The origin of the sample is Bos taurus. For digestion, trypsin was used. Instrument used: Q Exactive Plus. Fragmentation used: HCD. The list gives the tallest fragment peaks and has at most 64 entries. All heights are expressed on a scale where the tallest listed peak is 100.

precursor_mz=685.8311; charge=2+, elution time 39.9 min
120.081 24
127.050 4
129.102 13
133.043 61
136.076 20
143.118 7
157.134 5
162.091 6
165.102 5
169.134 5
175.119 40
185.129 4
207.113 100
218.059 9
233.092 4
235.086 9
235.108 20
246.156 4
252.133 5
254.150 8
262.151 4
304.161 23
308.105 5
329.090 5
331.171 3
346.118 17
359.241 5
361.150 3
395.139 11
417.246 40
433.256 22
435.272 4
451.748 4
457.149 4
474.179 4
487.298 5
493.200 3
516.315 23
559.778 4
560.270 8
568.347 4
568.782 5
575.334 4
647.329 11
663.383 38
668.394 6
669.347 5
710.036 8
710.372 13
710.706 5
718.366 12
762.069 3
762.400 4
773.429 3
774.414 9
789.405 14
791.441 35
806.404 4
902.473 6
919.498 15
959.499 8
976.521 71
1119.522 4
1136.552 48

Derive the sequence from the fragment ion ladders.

Precursor m/z 685.8311, charge 2+, neutral mass 1369.648 Da.

y ladder from the C-terminus, baseline water + proton = 19.018:
y1 175.119: +156.101 = R
y2 304.161: +129.042 = E
y3 417.246: +113.085 = L/I
y4 516.315: +99.069 = V
y5 663.383: +147.068 = F
y6 791.441: +128.058 = Q
y7 919.498: +128.057 = Q
y8 976.521: +57.023 = G
y9 1136.552: +160.031 = C(+57.02)
Mass difference, last y ion to MH+: 234.10 = a gap consistent with A + Y, or F + S, or H + P

The b ions, taken from the N-terminus, build up from a proton (1.007):
b2 235.108: +234.101 = a gap consistent with A + Y, or F + S, or H + P
b3 395.139: +160.031 = C(+57.02)

Putting the steps together: [234.101 Da]C(+57.02)GQQFVLER. This is not a full sequence. Each L may be isoleucine.

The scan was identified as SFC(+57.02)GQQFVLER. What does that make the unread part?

Gap 234.101 -> SF (234.100)
Peptide mass: 1369.645 Da (calculated).

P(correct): 0.99
Annotation:
m/z 175.119: y1+
m/z 304.161: y2+
m/z 417.246: y3+
m/z 516.315: y4+
m/z 663.383: y5+
m/z 791.441: y6+
m/z 919.498: y7+
m/z 976.521: y8+
m/z 1136.552: y9+
m/z 568.782: y9++
m/z 235.108: b2+
m/z 395.139: b3+
m/z 773.429: y6-H2O+
m/z 774.414: y6-NH3+
m/z 902.473: y7-NH3+
m/z 959.499: y8-NH3+
m/z 1119.522: y9-NH3+
m/z 559.778: y9-H2O++
m/z 560.270: y9-NH3++
m/z 207.113: a2+
m/z 218.059: int(C(+57.02)G)
m/z 308.105: int(FC(+57.02))
m/z 346.118: int(C(+57.02)GQ)
m/z 474.179: int(C(+57.02)GQQ)
m/z 120.081: immonium F
m/z 133.043: immonium C(cam)